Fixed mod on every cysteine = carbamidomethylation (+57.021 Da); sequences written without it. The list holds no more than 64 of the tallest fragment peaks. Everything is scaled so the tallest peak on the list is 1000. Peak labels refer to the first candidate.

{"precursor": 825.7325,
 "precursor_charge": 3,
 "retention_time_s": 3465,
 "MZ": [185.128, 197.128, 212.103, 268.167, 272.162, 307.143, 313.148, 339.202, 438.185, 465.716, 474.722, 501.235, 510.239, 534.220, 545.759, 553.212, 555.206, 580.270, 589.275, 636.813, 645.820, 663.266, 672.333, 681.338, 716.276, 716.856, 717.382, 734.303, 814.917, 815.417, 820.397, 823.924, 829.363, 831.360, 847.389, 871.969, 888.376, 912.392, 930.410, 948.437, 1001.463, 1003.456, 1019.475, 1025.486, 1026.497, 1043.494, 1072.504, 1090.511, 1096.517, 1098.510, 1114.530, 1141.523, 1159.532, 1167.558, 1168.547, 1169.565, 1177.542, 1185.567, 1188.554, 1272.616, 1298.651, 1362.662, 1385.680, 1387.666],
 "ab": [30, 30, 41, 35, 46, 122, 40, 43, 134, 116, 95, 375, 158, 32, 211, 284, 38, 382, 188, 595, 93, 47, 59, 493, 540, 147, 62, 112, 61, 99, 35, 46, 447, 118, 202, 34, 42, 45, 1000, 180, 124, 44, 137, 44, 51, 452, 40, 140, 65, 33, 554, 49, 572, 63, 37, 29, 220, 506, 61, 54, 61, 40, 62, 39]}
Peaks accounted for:
y_2 +CK: 307.143
y_3 +M: 438.185
y_4 +D: 553.212
y_5 +Y: 716.276
y_6 +I: 829.363
y_7 +T: 930.410
y_8 +L: 1043.494
y_9 +A: 1114.530
y_10 +A: 1185.567
y_11 +I: 1298.651
y_12 +S: 1385.680
b_5: 534.220
b_6 +E: 663.266
b_7 +A: 734.303
b_8 +L: 847.389
b_9 +T: 948.437
b_10 +A: 1019.475
b_11 +A: 1090.511
b_12 +S: 1177.542
y_7-H2O: 912.392
y_8-H2O: 1025.486
y_9-H2O: 1096.517
y_10-H2O: 1167.558
y_10-NH3: 1168.547
b_10-H2O: 1001.463
b_11-H2O: 1072.504
b_12-H2O: 1159.532
b_13-H2O: 1272.616
AL internal: 185.128
ASI internal: 272.162
y_8-H2O 13C: 1026.497
First choice: TGVEM(+15.99)EALTAASIAALTIYDMCK
Confidence in the match: high, 99%
Chemical formula: C105H175N25O37S3
Calculated mass: 2474.1743 Da
Mass error: +0.6 ppm
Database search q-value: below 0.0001
Organism: Ferrimicrobium acidiphilum

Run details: Taxonomy: Ferrimicrobium acidiphilum DSM 19497. The study asks which respiratory proteins let the acidophilic actinobacterium Ferrimicrobium acidiphilum oxidise extracellular ferrous iron, combining in situ absorbance kinetics on intact cells with genomic and proteomic analysis. For the proteome, a single cell pellet was digested and fractionated offline into 12 fractions, each analysed by LC-MS/MS. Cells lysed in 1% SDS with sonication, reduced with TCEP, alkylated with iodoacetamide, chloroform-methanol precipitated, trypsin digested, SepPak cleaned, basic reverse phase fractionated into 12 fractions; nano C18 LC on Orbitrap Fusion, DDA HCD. Conditions of this sample: strain: DSM 19497; material: cells. Enzyme used for proteolysis: trypsin. Recorded with HCD fragmentation (instrument: Orbitrap Fusion).